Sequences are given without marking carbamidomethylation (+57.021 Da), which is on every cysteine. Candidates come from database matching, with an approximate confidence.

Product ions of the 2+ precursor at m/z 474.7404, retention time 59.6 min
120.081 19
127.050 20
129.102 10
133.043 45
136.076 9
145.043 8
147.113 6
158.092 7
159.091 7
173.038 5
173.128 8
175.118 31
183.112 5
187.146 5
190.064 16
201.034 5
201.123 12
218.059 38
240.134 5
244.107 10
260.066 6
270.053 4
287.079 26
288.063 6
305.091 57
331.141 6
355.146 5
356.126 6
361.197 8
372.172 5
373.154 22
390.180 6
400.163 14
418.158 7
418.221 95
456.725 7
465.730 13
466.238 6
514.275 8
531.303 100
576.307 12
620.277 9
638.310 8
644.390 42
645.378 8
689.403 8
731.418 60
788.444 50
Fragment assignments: y4 = 531.303 | y3 = 418.221 | y6 = 731.418 | b3 = 305.091 | y7 = 788.444 | a1 = 133.043 | y5 = 644.390 | b2 = 218.059 | y1 = 175.118 | b3-H2O = 287.079 | a2 = 190.064 | b4-H2O = 400.163 | parent-H2O(2+) = 465.730 | internal SL = 201.123 | internal GW = 244.107 | internal SL-CO = 173.128 | y4-NH3 = 514.275 | y2 = 361.197 | y1-NH3 = 158.092 | Imm-W = 159.091 | internal SL-H2O = 183.112
Interpretation: CGSLIGWR
Chance of being right: 0.99
Theoretical neutral mass: 947.4647 Da
Error: +1.6 ppm
Matched intensity: 74%
Source protein: Integrin beta-1 (ITGB1, P05556)
Termini: one end was not made by the enzyme

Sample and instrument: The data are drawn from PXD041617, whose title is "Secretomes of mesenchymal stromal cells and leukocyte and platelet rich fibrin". The sample is from Homo sapiens. Experimental condition: material: L-PRF conditioned medium; extract: conditioned medium, 3 kDa ultrafiltration. Digestion protease: trypsin. Spectra from LTQ Orbitrap Elite, fragmentation method HCD.